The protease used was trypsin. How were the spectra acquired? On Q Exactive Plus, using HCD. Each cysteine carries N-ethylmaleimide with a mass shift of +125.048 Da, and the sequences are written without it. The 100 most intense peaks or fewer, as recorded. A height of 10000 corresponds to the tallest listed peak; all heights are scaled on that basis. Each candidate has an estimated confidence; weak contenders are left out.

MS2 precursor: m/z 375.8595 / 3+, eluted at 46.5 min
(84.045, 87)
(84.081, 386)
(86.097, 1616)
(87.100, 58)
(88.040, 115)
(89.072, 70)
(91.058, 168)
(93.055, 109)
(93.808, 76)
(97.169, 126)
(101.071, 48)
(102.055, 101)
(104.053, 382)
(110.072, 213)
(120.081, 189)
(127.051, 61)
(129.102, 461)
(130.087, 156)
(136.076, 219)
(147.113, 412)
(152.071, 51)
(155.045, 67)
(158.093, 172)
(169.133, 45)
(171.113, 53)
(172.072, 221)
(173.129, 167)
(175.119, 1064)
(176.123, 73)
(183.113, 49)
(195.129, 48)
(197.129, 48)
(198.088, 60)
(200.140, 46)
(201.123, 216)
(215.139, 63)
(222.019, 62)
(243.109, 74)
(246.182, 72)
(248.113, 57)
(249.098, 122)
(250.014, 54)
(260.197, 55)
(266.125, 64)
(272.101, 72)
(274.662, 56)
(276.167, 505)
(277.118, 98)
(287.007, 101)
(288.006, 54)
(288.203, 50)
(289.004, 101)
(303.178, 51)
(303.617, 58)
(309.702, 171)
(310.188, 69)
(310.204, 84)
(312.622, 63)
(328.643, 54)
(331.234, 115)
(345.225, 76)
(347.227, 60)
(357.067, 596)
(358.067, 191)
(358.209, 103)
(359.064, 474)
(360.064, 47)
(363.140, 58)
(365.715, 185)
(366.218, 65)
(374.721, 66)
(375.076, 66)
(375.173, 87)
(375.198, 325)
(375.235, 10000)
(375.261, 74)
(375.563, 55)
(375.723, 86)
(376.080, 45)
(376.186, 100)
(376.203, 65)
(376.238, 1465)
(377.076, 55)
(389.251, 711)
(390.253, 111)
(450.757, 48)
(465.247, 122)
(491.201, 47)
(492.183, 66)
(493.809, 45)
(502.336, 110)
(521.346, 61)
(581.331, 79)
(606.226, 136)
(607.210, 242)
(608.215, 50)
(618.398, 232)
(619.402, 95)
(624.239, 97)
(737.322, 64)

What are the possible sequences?
QHNEDLLTR
Estimated probability: 0.99
Could also be: -

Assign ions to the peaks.
y1 at 175.119, y2 at 276.167, y3 at 389.251, y3²⁺ at 195.129, y4 at 502.336, b2 at 266.125, b5 at 624.239, b5²⁺ at 312.622, b6 at 737.322, y1-NH3 at 158.093, b2-H2O at 248.113, b2-NH3 at 249.098, b3-NH3 at 363.140, b4-H2O at 491.201, b4-NH3 at 492.183, b5-H2O at 606.226, b5-NH3 at 607.210, b5-H2O²⁺ at 303.617, a1 at 101.071, LT-H2O internal at 197.129, LT internal at 215.139, Imm-E-H2O at 84.045, Imm-L/I at 86.097, Imm-D at 88.040, Imm-E at 102.055, Imm-H at 110.072, Imm-L/I+i at 87.100, y1+i at 176.123, y3+i at 390.253, b5-NH3+i at 608.215